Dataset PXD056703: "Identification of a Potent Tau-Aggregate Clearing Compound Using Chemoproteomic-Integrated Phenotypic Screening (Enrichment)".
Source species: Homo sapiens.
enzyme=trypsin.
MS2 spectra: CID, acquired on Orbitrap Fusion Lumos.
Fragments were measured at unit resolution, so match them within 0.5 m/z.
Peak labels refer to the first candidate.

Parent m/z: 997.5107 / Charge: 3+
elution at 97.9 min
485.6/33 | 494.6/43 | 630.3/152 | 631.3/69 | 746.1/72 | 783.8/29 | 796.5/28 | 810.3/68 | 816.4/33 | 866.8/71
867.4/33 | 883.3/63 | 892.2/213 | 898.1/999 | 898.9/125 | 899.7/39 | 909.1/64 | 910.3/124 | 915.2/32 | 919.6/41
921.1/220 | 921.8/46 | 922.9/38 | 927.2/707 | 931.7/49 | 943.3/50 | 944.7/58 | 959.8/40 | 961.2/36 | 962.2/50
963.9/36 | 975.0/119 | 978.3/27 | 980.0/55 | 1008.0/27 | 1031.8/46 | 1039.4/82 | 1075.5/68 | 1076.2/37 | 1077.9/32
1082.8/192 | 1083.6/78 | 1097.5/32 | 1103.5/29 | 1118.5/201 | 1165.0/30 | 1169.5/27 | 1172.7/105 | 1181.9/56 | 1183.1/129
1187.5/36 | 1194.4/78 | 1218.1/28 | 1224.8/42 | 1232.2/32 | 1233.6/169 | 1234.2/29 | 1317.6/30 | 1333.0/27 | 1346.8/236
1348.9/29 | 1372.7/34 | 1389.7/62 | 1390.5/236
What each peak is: 630.3 y6; 631.3 y6 13C; 898.1 y22 3+; 910.3 y14 2+; 927.2 y23 3+; 975.0 y15 2+; 1039.4 y16 2+; 1082.8 y17 2+; 1118.5 y18 2+; 1233.6 y20 2+; 1372.7 b13; 1389.7 y23 2+
Call: LVSPETEASEESLQFNLEK[TMT6plex]PATGER
Match confidence: 99%
Theoretical neutral mass: 2989.5083 Da | Intensity explained: 48% | Backbone bonds with an ion: 10 of 24 | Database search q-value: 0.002 | Measured neutral mass: 2989.510 Da | Residues whose order the peaks leave open: L1-V2, P4-E5, T6-E7, S12-L13, Q14-K19, P20-R25